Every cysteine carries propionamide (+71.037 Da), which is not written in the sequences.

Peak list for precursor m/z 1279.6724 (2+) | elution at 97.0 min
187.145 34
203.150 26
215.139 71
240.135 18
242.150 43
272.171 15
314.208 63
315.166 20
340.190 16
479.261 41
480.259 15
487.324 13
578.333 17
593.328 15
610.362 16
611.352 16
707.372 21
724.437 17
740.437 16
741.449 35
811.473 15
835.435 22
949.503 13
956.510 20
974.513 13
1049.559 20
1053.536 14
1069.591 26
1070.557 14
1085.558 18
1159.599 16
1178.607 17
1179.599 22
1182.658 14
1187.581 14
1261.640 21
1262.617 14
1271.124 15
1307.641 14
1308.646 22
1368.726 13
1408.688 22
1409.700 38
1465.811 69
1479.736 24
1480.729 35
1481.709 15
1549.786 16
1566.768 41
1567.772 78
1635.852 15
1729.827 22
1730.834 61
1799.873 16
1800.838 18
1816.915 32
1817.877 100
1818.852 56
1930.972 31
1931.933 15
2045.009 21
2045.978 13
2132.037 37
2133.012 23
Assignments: 740.44 y6 | 956.51 y8 +TD | 1069.59 y9 +L | 1182.66 y10 +I | 1368.73 y11 +W | 1465.81 y12 +P | 1085.56 y18^2 | 242.15 b2 +IQ | 1818.85 b15 | 1800.84 b15-H2O | 1271.12 precursor-NH3^2
Peptide matches: {"IQFPIEM(ox)SMPWILTDHILETK": 0.55, "IQFPIEMSM(ox)PWILTDHILETK": 0.30}

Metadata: Organism: Homo sapiens. Digestion: trypsin. Data were collected with HCD fragmentation on Q Exactive HF.